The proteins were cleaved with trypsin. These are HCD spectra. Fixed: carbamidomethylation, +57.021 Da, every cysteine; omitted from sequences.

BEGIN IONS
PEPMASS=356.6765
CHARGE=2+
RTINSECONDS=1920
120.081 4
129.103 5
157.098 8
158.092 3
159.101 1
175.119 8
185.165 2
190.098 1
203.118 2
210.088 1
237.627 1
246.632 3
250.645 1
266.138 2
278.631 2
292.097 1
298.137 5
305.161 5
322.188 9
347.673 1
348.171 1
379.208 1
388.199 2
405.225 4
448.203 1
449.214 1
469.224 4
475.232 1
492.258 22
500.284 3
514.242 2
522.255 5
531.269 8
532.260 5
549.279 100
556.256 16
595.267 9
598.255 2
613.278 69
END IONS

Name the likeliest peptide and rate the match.
VGSM[+15.9949]FR, very strong

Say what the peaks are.
175.12 y1 | 322.19 y2 | 469.22 y3 | 556.26 y4 | 278.63 y4(2+) | 613.28 y5 | 157.10 b2 | 158.09 y1-NH3 | 305.16 y2-NH3 | 405.23 y3-CH4SO | 492.26 y4-CH4SO | 246.63 y4-CH4SO(2+) | 549.28 y5-CH4SO | 595.27 y5-H2O | 298.14 y5-H2O(2+) | 129.10 a2 | 347.67 precursor-H2O(2+) | 292.10 int(GSM[+15.9949]) | 120.08 F immonium

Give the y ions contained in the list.
y1, y2, y3, y4 and y5.

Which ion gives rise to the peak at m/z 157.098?
The peak at m/z 157.098 is assigned to b2, which represents the first 2 residues (VG), charge 1+.

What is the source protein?
Protein FAM43A (FAM43A, Q8N2R8), residues 50 to 55.